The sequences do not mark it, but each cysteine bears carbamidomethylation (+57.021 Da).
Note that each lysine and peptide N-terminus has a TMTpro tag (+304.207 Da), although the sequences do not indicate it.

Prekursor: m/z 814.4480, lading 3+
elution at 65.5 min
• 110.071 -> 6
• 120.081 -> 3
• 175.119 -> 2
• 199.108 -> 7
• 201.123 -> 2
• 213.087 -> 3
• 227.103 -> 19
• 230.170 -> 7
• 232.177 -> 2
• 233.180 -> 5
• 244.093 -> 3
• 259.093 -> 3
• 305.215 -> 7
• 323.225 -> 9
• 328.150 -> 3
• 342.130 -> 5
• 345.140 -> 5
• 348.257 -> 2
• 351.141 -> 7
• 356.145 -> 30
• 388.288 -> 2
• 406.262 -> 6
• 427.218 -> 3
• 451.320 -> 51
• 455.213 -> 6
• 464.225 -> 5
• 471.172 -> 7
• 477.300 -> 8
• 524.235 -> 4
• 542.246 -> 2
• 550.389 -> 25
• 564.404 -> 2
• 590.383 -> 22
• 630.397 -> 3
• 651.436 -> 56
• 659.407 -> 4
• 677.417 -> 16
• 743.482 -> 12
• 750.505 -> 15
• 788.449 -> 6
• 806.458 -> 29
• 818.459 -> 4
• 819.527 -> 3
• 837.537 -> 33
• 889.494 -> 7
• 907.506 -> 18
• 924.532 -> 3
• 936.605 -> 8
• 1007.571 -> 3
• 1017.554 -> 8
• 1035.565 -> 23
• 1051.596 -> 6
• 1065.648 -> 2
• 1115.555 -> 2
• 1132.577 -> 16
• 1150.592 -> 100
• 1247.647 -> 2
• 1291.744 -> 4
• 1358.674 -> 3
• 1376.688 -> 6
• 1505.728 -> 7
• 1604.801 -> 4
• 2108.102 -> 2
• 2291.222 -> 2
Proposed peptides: {"TALSETQDPEEVSVTVK": "99%"}
PTMs: only the fixed ones
Source protein: Clathrin heavy chain 1 (Cltc, P11442)
Protein positions: 977-993
Organism: Rattus norvegicus
Cleavage: one end was not made by the enzyme
Order not fixed by the main ion series: none
Peak assignments: 199.108 internal-PE-CO, 201.123 internal-LS, 213.087 internal-DP, 227.103 internal-PE, 244.093 internal-QD, 259.093 internal-EE, 305.215 cleaved tag, 342.130 internal-DPE, 345.140 internal-TQD, 356.145 internal-PEE, 406.262 b1+, 451.320 y1+, 455.213 internal-PEEV, 471.172 internal-DPEE, 477.300 b2+, 542.246 internal-PEEVS, 550.389 y2+, 590.383 b3+, 651.436 y3+, 659.407 b4-H2O+, 677.417 b4+, 750.505 y4+, 788.449 b5-H2O+, 806.458 b5+, 819.527 y5-H2O+, 837.537 y5+, 889.494 b6-H2O+, 907.506 b6+, 936.605 y6+, 1007.571 a7+, 1017.554 b7-H2O+, 1035.565 b7+, 1065.648 y7+, 1132.577 b8-H2O+, 1150.592 b8+, 1247.647 b9+, 1291.744 y9+, 1358.674 b10-H2O+, 1376.688 b10+, 1505.728 b11+, 1604.801 b12+

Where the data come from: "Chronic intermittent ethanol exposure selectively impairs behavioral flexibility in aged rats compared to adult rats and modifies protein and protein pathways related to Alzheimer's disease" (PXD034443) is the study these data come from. Organism(s): Rattus norvegicus. The sample: material: hippocampus; time: aged (70 weeks old at start); tmt mix: ethanol gavage and water gavage rats; fraction: 16. Enzymatic digestion was performed using trypsin. The instrument in this experiment was Q Exactive HF.